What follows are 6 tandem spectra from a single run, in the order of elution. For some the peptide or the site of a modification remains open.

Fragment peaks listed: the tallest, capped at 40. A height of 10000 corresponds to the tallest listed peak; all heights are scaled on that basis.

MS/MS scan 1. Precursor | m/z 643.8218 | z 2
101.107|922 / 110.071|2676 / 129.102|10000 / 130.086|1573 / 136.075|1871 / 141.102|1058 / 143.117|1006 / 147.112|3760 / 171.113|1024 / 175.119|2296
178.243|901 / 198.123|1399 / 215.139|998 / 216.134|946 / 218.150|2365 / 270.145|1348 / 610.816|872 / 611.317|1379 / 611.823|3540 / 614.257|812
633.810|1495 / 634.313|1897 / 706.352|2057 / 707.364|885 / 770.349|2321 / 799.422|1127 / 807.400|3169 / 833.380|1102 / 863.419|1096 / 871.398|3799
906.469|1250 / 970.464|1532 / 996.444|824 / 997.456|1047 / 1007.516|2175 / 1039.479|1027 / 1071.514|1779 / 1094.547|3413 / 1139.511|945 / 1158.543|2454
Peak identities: no assignments
Proposed sequence: no confident match

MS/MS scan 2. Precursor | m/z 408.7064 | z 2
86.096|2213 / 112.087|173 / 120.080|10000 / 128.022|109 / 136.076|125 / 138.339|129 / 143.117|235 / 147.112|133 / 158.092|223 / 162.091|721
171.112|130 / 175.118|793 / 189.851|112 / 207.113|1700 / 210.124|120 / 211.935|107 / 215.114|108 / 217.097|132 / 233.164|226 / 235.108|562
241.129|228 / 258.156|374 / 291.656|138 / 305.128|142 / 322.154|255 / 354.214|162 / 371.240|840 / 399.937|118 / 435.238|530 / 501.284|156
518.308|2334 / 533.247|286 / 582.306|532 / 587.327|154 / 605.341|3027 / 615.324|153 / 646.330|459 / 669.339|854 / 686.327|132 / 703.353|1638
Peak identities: no assignments
Proposed sequence: unknown

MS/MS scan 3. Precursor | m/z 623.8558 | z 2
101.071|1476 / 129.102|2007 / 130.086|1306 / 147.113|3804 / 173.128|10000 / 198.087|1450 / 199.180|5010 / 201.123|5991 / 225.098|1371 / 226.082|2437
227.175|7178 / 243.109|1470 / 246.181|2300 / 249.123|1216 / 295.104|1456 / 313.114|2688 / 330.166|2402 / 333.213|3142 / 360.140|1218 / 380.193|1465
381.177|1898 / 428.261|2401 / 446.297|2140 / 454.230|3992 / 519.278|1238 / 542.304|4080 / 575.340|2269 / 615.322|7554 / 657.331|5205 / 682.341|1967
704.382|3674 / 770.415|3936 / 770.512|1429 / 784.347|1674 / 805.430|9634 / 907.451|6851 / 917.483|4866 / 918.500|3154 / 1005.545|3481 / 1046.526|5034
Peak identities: y1 (147.113) | y2 (246.181) | y7 (770.512) | b3 (330.166) | y1-H2O (129.102) | y1-NH3 (130.086) | a2 (201.123) | immonium Q (101.071)
Proposed sequence: VETM[+15.9949]LVQAIVK (65%); LIIADDQFAIK (5%)
More than one sequence is compatible with the scan.
Probably co-isolated: SIEFIDNPGVR (2+), giving y4 (428.261) | y5 (542.304) | y6 (657.331) | y7 (770.415) | y8 (917.483) | y9 (1046.526)

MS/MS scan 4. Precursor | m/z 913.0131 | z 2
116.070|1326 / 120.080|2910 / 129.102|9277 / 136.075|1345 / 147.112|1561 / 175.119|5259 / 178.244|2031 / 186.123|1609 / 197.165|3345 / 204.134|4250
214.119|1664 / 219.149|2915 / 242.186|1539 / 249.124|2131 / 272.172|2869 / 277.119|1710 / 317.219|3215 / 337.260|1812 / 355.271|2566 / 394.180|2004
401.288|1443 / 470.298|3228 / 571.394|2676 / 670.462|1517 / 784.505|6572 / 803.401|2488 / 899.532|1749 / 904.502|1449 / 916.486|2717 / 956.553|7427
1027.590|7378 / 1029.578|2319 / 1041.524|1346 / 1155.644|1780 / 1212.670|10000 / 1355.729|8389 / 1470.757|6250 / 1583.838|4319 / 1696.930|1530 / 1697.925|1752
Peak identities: no assignments
Proposed sequence: no confident match

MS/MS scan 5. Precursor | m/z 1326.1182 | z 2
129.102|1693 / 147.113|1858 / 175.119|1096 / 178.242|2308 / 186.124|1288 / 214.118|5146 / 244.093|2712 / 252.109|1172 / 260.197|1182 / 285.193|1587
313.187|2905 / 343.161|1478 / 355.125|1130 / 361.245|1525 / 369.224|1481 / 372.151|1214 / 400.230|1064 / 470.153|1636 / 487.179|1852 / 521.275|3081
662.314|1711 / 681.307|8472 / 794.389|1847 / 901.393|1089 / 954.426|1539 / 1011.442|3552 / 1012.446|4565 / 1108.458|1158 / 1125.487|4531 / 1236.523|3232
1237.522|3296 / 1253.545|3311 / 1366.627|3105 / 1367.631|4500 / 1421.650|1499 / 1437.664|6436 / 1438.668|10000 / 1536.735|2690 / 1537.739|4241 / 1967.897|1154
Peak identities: no assignments
Proposed sequence: no peptide assigned
Part of the spectrum fits: GGVVDQQDDSLVALQNGC[+57.0215]IC[+57.0215]C[+57.0215]TLK (2+), giving y1 (147.113) | b3 (214.118) | y2 (260.197) | b4 (313.187) | y3 (361.245) | y4 (521.275) | y5 (681.307) | y6 (794.389) | y7 (954.426) | y8 (1011.442) | y9 (1125.487) | y10 (1253.545) | y11 (1366.627) | y12 (1437.664) | y13 (1536.735)

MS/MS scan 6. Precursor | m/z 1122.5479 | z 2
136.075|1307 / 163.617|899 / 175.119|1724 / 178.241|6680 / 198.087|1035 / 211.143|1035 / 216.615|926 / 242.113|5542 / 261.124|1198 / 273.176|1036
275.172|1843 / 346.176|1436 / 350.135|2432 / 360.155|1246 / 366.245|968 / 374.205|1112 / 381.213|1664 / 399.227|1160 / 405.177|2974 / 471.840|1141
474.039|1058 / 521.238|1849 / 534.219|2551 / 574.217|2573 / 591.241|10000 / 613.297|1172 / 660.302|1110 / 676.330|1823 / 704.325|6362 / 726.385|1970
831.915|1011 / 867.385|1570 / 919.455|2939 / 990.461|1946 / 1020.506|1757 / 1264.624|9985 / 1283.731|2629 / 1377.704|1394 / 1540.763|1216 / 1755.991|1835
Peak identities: no assignments
Proposed sequence: unassigned

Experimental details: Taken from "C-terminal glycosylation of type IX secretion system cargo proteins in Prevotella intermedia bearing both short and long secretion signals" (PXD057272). This one is from Prevotella intermedia ATCC 25611 = DSM 20706. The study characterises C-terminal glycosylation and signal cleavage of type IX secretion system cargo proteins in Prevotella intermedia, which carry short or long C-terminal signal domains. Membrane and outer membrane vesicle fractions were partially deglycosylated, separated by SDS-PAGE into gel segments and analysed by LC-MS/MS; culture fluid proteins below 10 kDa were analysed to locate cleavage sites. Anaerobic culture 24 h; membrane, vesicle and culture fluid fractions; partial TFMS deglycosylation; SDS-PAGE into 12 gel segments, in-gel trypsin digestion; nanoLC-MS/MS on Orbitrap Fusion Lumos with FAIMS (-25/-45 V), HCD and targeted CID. The protease here was trypsin. Acquisition was done on Orbitrap Fusion Lumos.